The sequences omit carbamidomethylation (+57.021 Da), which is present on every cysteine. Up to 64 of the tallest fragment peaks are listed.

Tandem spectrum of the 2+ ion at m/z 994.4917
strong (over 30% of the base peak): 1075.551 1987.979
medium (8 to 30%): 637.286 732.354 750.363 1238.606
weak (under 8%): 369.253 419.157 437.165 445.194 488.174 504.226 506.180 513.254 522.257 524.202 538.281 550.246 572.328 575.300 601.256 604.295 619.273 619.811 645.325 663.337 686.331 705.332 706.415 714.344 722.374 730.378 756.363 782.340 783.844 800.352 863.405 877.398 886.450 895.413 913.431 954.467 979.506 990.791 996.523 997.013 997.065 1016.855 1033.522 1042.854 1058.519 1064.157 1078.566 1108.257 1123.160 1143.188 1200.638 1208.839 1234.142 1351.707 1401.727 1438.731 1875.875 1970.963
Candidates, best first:
1. LSDSFSLYPQFMFHLR 90%
Chemical formula: C94H134N22O24S; Monoisotopic mass: 1986.9662 Da; Explained intensity: 67%; Bond coverage: 5 of 15; Order not fixed by the main ion series: L1-F5, P9-M12, F13-R16
Fragment ions: y(4) = 572.328, y(8) = 1075.551, y(8)^2+ = 538.281, y(9) = 1238.606, y(9)^2+ = 619.811, y(10) = 1351.707, y(11) = 1438.731, b(5) = 550.246, b(6) = 637.286, b(7) = 750.363, b(8) = 913.431, y(5)-17 = 686.331, y(8)-17 = 1058.519, b(6)-18 = 619.273, b(7)-18 = 732.354, b(8)-18 = 895.413, a(5) = 522.257, a(7) = 722.374, prec = 1987.979, internal-SDSF = 437.165, internal-PQFM = 504.226

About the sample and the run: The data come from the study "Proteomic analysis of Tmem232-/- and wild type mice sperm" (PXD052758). The sample material stems from Mus musculus. Recorded for this sample: material: sperm from caudal epididymis; time: 8 weeks old; multiplexed genotypes: Tmem232 knockout and wild type. Protease for the digest: trypsin. MS instrument: timsTOF Pro. Fragments with a clear isotope pattern were recalculated as singly charged ions.